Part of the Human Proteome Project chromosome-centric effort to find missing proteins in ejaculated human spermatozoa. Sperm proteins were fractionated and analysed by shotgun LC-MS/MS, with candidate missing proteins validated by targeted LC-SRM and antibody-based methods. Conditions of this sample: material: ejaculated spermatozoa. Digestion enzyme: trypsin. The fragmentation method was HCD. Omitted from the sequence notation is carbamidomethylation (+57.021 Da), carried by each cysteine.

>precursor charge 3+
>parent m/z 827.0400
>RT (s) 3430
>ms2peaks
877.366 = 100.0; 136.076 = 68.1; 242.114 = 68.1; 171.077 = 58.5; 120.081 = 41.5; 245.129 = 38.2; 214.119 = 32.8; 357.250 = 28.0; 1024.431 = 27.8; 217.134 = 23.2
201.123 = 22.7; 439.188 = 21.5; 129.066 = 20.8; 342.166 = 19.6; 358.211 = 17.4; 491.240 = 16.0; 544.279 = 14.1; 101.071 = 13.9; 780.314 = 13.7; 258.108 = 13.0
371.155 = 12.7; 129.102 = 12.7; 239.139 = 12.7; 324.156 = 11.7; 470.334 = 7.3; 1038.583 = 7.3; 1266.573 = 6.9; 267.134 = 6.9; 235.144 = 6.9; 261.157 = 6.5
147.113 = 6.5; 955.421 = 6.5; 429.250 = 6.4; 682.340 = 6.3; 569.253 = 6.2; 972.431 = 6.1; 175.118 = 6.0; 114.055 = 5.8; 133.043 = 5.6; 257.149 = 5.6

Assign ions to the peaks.
175.118 y1+ +R, 491.240 y4+ +VCG, 780.314 y6+ +CE, 877.366 y7+ +P, 439.188 y7++, 1024.431 y8+ +F, 1266.573 y10+ +EL, 114.055 b1+ +[Acetyl]-A, 171.077 b2+ +G, 242.114 b3+ +A, 371.155 b4+ +E, 214.119 a3+, 129.066 internal GA, 217.134 internal PF-CO, 245.129 internal PF, 258.108 internal QE, 358.211 internal PFL, 429.250 internal PFLA, 544.279 internal PFLAD, 101.071 imm(Q), 120.081 imm(F), 133.043 imm(C(cam))

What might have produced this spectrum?
1. [Acetyl]-AGAEPFLADGNQELFPCEVCGR	secure

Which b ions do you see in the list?
b1, b2, b3 and b4.

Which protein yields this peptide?
Zinc finger C2HC domain-containing protein 1B (ZC2HC1B, Q5TFG8), residues 2 to 23.

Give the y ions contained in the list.
y1, y4, y6, y7, y8 and y10.